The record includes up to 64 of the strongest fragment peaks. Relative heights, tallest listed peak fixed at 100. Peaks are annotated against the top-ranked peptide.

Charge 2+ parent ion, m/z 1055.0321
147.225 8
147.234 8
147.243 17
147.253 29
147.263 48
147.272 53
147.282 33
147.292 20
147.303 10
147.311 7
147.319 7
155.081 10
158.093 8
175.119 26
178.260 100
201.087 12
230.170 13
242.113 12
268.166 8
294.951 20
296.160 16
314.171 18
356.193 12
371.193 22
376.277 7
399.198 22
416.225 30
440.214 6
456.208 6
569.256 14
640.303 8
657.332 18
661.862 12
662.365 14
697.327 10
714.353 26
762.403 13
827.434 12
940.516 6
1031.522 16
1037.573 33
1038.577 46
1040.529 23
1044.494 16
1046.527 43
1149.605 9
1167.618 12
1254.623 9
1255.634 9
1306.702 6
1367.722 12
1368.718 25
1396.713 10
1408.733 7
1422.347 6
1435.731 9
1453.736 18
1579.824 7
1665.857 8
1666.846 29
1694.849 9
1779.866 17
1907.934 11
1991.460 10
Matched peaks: 175.119 (y1) | 416.225 (y4) | 657.332 (y7) | 714.353 (y8) | 827.434 (y9) | 940.516 (y10) | 1037.573 (y11) | 661.862 (y13 2+) | 201.087 (b2) | 314.171 (b3) | 371.193 (b4) | 158.093 (y1-NH3) | 399.198 (y4-NH3) | 697.327 (y8-NH3) | 296.160 (b3-H2O) | 440.214 (b5-H2O) | 569.256 (b6-H2O) | 1046.527 (parent-NH3 2+) | 242.113 (PGS internal) | 268.166 (LGP internal) | 662.365 (y13 2+ isotope)
What it could be:
  [Acetyl]-ASLGSEAEREPLLGPGSPGSR	confident
Mods: acetylation on the N-terminus
Formula: C88H145N27O33
Mass error: -0.1 ppm
Intensity explained: 33%
Backbone bonds with an ion: 11 of 20
Taxon: Cricetulus griseus
Measured neutral mass: 2108.050 Da

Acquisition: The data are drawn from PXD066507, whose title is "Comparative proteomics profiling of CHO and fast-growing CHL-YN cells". The sample was taken from Cricetulus griseus. Recorded for this sample: tmt channels: CHO-K1-IgG cells, CHL-YN-IgG cells, lung tissue (triplicates); fraction: 23. Digest: trypsin. Measured on Orbitrap Fusion Lumos (HCD).